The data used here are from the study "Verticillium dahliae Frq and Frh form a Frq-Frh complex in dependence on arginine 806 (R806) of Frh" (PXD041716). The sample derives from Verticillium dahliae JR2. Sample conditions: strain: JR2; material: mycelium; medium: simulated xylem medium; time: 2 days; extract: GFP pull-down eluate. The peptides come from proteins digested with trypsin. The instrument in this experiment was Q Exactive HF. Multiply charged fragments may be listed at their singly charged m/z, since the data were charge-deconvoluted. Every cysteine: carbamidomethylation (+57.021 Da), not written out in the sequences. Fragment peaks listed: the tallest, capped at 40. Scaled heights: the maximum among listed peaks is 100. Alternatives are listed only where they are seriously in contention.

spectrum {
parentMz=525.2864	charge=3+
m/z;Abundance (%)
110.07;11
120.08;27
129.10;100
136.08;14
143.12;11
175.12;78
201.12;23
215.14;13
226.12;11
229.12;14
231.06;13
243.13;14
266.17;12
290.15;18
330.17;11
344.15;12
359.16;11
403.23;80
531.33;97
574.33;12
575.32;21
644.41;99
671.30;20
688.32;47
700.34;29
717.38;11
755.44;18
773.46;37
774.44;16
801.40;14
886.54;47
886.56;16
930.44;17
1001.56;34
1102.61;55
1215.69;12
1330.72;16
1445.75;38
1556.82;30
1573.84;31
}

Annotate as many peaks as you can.
  175.12 y1
  201.12 internal DL-CO
  215.14 internal LT
  226.12 b2-H2O
  229.12 internal DL
  231.06 internal DD
  243.13 internal LE
  266.17 y4++
  290.15 y2
  330.17 internal DLT
  344.15 internal DDL
  359.16 b3
  403.23 y3
  531.33 y4
  644.41 y5
  671.30 b6-NH3
  688.32 b6
  755.44 y6-H2O
  773.46 y6
  801.40 b7
  886.54 y7
  930.44 b8
  1001.56 y8
  1102.61 y9
  1215.69 y10
  1330.72 y11
  1445.75 y12
  1573.84 parent

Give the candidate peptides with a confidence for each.
KDDLTDLEIKLDR (confident)

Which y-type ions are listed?
y1, y2, y3, y4, y5, y6, y7, y8, y9, y10, y11 and y12.

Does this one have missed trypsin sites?
It contains 2, located after K1 and K10.